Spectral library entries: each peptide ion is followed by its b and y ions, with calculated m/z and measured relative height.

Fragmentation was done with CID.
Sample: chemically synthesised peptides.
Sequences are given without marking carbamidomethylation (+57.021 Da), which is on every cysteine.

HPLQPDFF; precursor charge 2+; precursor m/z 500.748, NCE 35
166.086 Th, 260 <y1>
235.119 Th, 70 <b2>
313.155 Th, 210 <y2>
344.674 Th, 40 <b6 2+>
348.203 Th, 40 <b3>
418.208 Th, 370 <b7 2+>
428.182 Th, 10 <y3>
476.262 Th, 999 <b4>
525.234 Th, 749 <y4>
653.293 Th, 30 <y5>
688.341 Th, 320 <b6>
766.377 Th, 30 <y6>
835.410 Th, 829 <b7>

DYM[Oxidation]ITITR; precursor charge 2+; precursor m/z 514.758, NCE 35
175.119 Th, 60 <y1>
276.167 Th, 330 <y2>
279.098 Th, 190 <b2>
375.713 Th, 430 <y6 2+>
389.251 Th, 380 <y3>
426.133 Th, 609 <b3>
457.244 Th, 190 <y7 2+>
490.298 Th, 999 <y4>
539.217 Th, 310 <b4>
603.382 Th, 919 <y5>
640.265 Th, 200 <b5>
750.418 Th, 759 <y6>
753.349 Th, 60 <b6>
854.396 Th, 60 <b7>

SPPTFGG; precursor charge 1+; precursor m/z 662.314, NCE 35
280.129 Th, 70 <y3>
282.145 Th, 30 <b3>
383.193 Th, 170 <b4>
478.230 Th, 629 <y5>
530.261 Th, 999 <b5>
575.282 Th, 250 <y6>
587.282 Th, 569 <b6>

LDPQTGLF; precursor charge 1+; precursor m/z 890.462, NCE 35
437.239 Th, 20 <y4>
454.230 Th, 30 <b4>
555.277 Th, 50 <b5>
612.299 Th, 110 <b6>
662.351 Th, 719 <y6>
725.383 Th, 999 <b7>
777.378 Th, 20 <y7>

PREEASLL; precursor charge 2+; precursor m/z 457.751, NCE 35
132.102 Th, 60 <y1>
245.186 Th, 210 <y2>
254.161 Th, 100 <b2>
256.627 Th, 20 <b4 2+>
292.145 Th, 110 <b5 2+>
332.218 Th, 50 <y3>
335.661 Th, 80 <b6 2+>
383.204 Th, 729 <b3>
392.203 Th, 609 <b7 2+>
403.255 Th, 20 <y4>
512.246 Th, 140 <b4>
583.283 Th, 290 <b5>
661.340 Th, 10 <y6>
670.315 Th, 639 <b6>
783.400 Th, 999 <b7>

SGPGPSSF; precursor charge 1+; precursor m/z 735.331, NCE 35
242.114 Th, 31 <b3>
253.118 Th, 82 <y2>
299.135 Th, 112 <b4>
340.150 Th, 31 <y3>
396.188 Th, 92 <b5>
437.203 Th, 999 <y4>
483.220 Th, 224 <b6>
494.225 Th, 296 <y5>
570.252 Th, 897 <b7>
648.299 Th, 92 <y7>

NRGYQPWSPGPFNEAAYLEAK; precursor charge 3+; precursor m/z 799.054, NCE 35
358.677 Th, 20 <b6 2+>
451.717 Th, 30 <b7 2+>
460.277 Th, 20 <y4>
491.236 Th, 30 <b4>
495.233 Th, 120 <b8 2+>
504.753 Th, 10 <y9 2+>
543.759 Th, 10 <b9 2+>
572.270 Th, 40 <b10 2+>
619.295 Th, 240 <b5>
620.797 Th, 60 <b11 2+>
623.340 Th, 40 <y5>
626.814 Th, 90 <y11 2+>
655.325 Th, 30 <y12 2+>
694.377 Th, 70 <y6>
703.851 Th, 999 <y13 2+>
716.347 Th, 50 <b6>
747.367 Th, 240 <y14 2+>
751.352 Th, 50 <b13 2+>
765.414 Th, 70 <y7>
815.873 Th, 20 <b14 2+>
840.407 Th, 10 <y15 2+>
851.392 Th, 30 <b15 2+>
886.911 Th, 30 <b16 2+>
888.933 Th, 320 <y16 2+>
894.457 Th, 70 <y8>
902.427 Th, 120 <b7>
952.963 Th, 30 <y17 2+>
968.442 Th, 40 <b17 2+>
989.459 Th, 350 <b8>
1008.500 Th, 60 <y9>
1024.984 Th, 40 <b18 2+>
1063.005 Th, 20 <y19 2+>
1086.512 Th, 20 <b9>
1089.506 Th, 70 <b19 2+>
1125.024 Th, 40 <b20 2+>
1141.055 Th, 20 <y20 2+>
1143.533 Th, 30 <b10>
1155.568 Th, 20 <y10>
1252.621 Th, 30 <y11>
1309.642 Th, 40 <y12>
1406.695 Th, 130 <y13>
1493.727 Th, 40 <y14>